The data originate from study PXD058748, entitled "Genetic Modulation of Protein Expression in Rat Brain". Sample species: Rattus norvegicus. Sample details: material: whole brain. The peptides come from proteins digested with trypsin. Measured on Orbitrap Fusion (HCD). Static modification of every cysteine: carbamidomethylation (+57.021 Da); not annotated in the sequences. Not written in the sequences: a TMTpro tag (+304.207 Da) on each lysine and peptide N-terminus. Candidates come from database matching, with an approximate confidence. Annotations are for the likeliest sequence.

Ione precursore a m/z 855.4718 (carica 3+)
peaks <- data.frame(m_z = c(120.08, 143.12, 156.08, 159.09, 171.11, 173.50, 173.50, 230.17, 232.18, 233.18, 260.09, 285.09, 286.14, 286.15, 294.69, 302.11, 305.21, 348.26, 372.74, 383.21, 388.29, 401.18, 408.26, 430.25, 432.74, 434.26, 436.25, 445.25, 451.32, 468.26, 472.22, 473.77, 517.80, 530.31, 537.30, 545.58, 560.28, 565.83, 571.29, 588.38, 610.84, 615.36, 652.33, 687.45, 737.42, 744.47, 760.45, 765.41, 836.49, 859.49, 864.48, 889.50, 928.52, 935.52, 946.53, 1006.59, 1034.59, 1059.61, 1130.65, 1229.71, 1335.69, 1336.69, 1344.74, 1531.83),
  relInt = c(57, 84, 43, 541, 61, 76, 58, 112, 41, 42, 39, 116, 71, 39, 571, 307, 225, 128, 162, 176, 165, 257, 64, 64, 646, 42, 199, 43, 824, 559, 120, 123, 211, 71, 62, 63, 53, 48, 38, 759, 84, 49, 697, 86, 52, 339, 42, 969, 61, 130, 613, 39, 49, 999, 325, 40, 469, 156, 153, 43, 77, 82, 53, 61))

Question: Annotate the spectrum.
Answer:
* 451.32 = y1 +K
* 588.38 = y2 +H
* 294.69 = y2++
* 687.45 = y3 +V
* 744.47 = y4 +G
* 372.74 = y4++
* 859.49 = y5 +D
* 430.25 = y5++
* 946.53 = y6 +S
* 473.77 = y6++
* 1059.61 = y7 +L
* 530.31 = y7++
* 1130.65 = y8 +A
* 565.83 = y8++
* 1229.71 = y9 +V
* 615.36 = y9++
* 1344.74 = y10 +D
* 436.25 = b1 +M
* 537.30 = b2 +T
* 652.33 = b3 +D
* 765.41 = b4 +L
* 864.48 = b5 +V
* 935.52 = b6 +A
* 1034.59 = b7 +V
* 1335.69 = b9 +WD
* 928.52 = y6-H2O
* 408.26 = a1
* 737.42 = a4
* 836.49 = a5
* 1006.59 = a7
* 143.12 = VA-CO internal
* 171.11 = VA internal
* 260.09 = SDG internal
* 286.14 = DVA internal
* 286.15 = VW internal
* 302.11 = WD internal
* 401.18 = VWD internal
* 472.22 = AVWD internal
* 159.09 = imm(W)
* 305.21 = cleaved tag
* 1336.69 = b9 isotope

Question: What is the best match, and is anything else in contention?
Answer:
* MTDLVAVWDVALSDGVHK, probability 99%

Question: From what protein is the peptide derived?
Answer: Fas apoptotic inhibitory molecule 1 (Faim, Q8R5H8), residues 23 to 40.

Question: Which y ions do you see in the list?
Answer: y1, y2, y3, y4, y5, y6, y7, y8, y9 and y10.

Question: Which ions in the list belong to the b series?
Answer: b1, b2, b3, b4, b5, b6, b7 and b9.